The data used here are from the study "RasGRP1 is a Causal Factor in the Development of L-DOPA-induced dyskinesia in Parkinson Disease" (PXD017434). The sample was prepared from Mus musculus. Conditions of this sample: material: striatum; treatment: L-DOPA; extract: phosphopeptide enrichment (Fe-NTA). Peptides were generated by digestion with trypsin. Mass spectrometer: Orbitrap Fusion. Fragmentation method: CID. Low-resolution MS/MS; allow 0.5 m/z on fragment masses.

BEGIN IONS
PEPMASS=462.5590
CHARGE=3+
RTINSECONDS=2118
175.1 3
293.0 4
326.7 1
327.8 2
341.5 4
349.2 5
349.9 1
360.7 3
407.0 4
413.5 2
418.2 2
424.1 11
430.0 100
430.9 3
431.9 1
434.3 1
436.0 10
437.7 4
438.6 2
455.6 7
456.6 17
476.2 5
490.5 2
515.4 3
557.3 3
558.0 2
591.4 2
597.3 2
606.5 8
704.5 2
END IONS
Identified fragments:
175.1,y1 +R
476.2,y4 +SVD
591.4,y5 +D
436.0,y7^2 +S[Phospho]L
515.4,b2 +[TMT6plex]-ER
455.6,b5^2 +S[Phospho]LD
606.5,b8^2 +SVD
293.0,b3-H3PO4^2
349.2,b4-H3PO4^2
407.0,b5-H3PO4^2
557.3,b8-H3PO4^2
430.0,p-H3PO4^3
456.6,p-H2O^3
Best hit: [TMT6plex]-ERS[Phospho]LDSVDR (confidence 0.99)
Modifications: a TMT 6/10/11-plex tag on the N-terminus and phosphorylation on S3; Elemental formula: C50[13C]4H94N16[15N]O23P; Calculated monoisotopic mass: 1384.6551 Da; Mass error: +0.1 ppm; Explained intensity: 79%; Source protein: Disks large-associated protein 3 (Dlgap3, Q6PFD5); Location: 928-936; Taxon: Mus musculus